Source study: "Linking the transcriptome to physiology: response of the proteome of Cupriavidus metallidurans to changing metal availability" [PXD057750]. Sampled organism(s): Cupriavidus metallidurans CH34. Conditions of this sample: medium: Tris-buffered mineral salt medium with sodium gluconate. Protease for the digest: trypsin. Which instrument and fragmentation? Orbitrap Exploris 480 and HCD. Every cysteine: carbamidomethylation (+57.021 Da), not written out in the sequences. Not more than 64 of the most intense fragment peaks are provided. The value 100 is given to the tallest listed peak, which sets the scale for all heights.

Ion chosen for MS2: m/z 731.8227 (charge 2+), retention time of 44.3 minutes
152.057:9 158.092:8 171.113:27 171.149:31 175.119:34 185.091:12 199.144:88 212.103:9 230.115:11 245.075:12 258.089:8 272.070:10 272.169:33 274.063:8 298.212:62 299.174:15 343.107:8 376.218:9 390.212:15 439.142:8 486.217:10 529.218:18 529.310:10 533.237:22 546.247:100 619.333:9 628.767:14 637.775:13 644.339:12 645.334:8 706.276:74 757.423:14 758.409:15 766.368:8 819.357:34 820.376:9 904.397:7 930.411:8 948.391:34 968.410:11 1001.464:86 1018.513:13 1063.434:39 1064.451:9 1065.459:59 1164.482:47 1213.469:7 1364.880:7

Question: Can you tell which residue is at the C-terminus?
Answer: R = arginine.

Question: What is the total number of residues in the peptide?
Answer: Peptide length = 12 residues.

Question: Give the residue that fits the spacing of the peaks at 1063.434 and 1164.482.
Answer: The peaks are 101.048 apart, matching threonine (T) with residue mass 101.048.

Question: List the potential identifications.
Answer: GLQTDELCPCNR, probability 0.99

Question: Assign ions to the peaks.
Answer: y1 175.119 | y4 546.247 | y5 706.276 | y6 819.357 | y7 948.391 | y8 1063.434 | y9 1164.482 | b2 171.113 | b3 299.174 | y1-NH3 158.092 | y4-NH3 529.218 | y7-H2O 930.411 | y10-H2O²⁺ 637.775 | internal QT-H2O 212.103 | internal QT 230.115 | internal DE 245.075 | internal CP 258.089

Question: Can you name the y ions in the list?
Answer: y1, y4, y5, y6, y7, y8 and y9.

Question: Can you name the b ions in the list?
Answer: b2 and b3.